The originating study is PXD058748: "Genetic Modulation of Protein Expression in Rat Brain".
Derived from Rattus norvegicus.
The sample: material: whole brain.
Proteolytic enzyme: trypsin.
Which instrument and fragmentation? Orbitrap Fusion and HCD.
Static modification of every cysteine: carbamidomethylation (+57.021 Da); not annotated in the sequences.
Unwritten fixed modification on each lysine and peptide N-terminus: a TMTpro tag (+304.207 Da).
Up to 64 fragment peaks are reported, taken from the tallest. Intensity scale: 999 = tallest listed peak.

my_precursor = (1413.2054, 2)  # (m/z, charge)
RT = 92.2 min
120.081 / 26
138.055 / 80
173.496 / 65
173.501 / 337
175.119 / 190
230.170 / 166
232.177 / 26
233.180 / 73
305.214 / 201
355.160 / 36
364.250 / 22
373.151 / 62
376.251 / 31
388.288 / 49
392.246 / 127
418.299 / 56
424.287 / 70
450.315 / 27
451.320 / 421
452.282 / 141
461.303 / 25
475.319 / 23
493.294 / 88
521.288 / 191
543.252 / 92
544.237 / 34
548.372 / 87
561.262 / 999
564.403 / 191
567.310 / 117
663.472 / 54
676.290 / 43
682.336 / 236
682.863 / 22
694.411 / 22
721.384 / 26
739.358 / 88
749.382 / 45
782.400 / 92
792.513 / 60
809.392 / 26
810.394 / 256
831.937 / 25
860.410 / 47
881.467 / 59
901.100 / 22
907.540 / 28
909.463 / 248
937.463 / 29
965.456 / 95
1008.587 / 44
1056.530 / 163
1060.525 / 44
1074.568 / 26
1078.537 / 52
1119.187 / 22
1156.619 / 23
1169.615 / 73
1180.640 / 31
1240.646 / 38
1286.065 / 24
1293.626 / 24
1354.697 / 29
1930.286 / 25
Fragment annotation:
y1 +K 451.32
y2 +L 564.40
y3 +V 663.47
y4 +E 792.51
y5 +D 907.54
y6 +T 1008.59
y8 +GD 1180.64
y10 +SS 1354.70
b1 +F 452.28
b2 +D 567.31
b3 +D 682.34
b4 +G 739.36
b5 +A 810.39
b6 +V 909.46
b7 +F 1056.53
b8 +L 1169.62
b9 +A 1240.65
a1 424.29
a5 782.40
a6 881.47
imm(F) 120.08
whole tag 305.21
Ranked matches:
1. FDDGAVFLAACSSGDTDEVLK 99%
Monoisotopic mass: 2824.4086 Da
Precursor error: -4.4 ppm
Bond coverage: 17 of 20
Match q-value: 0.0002
Species: Rattus norvegicus